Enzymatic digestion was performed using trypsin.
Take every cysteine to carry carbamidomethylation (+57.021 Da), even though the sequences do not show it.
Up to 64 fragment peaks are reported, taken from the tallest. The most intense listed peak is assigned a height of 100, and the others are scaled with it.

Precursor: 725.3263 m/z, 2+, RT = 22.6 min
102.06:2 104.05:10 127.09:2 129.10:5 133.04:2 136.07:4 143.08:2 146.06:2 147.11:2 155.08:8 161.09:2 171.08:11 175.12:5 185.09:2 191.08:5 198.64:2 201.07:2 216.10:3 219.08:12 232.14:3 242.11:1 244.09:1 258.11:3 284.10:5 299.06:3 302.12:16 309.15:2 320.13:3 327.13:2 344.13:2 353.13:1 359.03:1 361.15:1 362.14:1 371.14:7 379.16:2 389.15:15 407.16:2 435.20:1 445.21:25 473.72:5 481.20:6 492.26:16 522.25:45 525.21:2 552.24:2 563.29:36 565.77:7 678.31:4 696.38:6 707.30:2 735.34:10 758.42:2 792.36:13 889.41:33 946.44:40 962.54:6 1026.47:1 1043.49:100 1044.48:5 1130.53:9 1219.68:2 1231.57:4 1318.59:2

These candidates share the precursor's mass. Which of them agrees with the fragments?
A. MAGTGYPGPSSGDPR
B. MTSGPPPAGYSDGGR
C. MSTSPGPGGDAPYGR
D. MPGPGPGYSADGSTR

C
Number of matched b and y ions: 3 for A, 6 for B, 20 for C and 2 for D.

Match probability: 0.99
Peak identities: immonium M at 104.05 | internal PG-CO at 127.09 | immonium Y at 136.07 | internal PG at 155.08 | y1 at 175.12 | internal SP at 185.09 | a2 at 191.08 | b2-H2O at 201.07 | b2 at 219.08 | y2 at 232.14 | internal SPG at 242.11 | internal GDA at 244.09 | b3-H2O at 302.12 | internal PGPG at 309.15 | b3 at 320.13 | internal PGGD at 327.13 | a4 at 379.16 | b4-H2O at 389.15 | b4 at 407.16 | y9²⁺ at 445.21 | y10²⁺ at 473.72 | internal PGPGGD at 481.20 | y4 at 492.26 | y11²⁺ at 522.25 | y5 at 563.29 | y12²⁺ at 565.77 | y6 at 678.31 | y7 at 735.34 | y8 at 792.36 | y9 at 889.41 | y10 at 946.44 | y11-NH3 at 1026.47 | y11 at 1043.49 | y12 at 1130.53 | y13 at 1231.57 | y14 at 1318.59